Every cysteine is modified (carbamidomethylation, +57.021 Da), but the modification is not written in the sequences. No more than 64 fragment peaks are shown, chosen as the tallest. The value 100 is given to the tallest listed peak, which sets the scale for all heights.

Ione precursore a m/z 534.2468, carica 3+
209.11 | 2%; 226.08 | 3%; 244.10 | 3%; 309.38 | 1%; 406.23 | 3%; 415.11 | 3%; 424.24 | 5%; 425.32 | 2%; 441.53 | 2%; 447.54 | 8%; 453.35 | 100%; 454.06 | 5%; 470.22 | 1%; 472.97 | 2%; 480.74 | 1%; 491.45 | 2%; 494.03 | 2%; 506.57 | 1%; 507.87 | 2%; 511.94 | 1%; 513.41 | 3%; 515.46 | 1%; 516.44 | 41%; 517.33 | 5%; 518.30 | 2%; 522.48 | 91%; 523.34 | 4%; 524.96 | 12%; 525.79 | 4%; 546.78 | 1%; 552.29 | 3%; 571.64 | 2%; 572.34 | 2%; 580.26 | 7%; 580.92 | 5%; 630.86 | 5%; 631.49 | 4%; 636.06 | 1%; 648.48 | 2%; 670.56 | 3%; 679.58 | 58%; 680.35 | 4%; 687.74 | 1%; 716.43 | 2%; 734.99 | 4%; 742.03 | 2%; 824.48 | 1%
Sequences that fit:
- ENPTQSDIETMHAK, confident, 99%
Monoisotopic mass: 1599.7199 Da; Explained intensity: 57%; Bond coverage: 6 of 13; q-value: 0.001; Neutral mass: 1599.719 Da
Ion assignments:
- 453.35: y(12)^3
- 679.58: y(12)^2
- 516.44: y(9)^2
- 447.54: y(12)-18^3
- 580.26: y(10)^2
- 630.86: y(11)^2
- 424.24: b(4)-18
- 226.08: b(2)-18
- 552.29: b(5)-18
- 244.10: b(2)
- 472.97: y(8)^2
- 716.43: y(6)
- 425.32: b(4)-18 isotope

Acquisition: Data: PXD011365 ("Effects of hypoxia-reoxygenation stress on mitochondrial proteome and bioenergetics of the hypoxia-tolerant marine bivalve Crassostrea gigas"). Taxon: Magallana gigas. The sample: material: gill mitochondria; extract: phosphoprotein-enriched mitochondrial proteins. The proteins were cleaved with trypsin. Low-resolution MS/MS; allow 0.5 m/z on fragment masses.